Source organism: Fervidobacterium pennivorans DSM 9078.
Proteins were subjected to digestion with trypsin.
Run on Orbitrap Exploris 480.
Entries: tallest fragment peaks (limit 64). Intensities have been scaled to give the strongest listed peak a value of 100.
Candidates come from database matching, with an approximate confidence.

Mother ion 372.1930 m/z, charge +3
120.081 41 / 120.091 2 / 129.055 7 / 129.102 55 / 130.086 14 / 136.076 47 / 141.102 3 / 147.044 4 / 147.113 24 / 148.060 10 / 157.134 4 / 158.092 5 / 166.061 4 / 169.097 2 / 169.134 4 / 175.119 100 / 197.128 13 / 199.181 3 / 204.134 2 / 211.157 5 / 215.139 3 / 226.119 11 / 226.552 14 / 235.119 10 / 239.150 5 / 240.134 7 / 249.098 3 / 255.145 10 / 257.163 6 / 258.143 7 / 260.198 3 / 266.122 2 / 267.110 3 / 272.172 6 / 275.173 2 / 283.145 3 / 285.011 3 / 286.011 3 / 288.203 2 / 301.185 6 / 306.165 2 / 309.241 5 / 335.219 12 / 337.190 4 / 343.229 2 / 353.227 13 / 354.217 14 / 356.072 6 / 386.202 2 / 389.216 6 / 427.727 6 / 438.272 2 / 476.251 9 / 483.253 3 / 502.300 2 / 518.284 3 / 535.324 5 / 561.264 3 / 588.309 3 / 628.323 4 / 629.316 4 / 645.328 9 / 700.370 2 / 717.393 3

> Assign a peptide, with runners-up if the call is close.
YPHQISGGQK
Posterior probability: 99%
Also possible: none found

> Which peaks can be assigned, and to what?
y1-H2O	129.102
y1-NH3	130.086
Imm-Y	136.076
y1	147.113
y2-H2O	257.163
y2-NH3	258.143
y2	275.173
int QISG	386.202
y4	389.216
y8++	427.727
y5	476.251
y7-NH3	700.370
y7	717.393

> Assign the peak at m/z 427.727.
The signal at m/z 427.727 is annotated y8++: the last 8 residues (HQISGGQK), charge 2+.

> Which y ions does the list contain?
y1, y2, y4, y5, y7 and y8.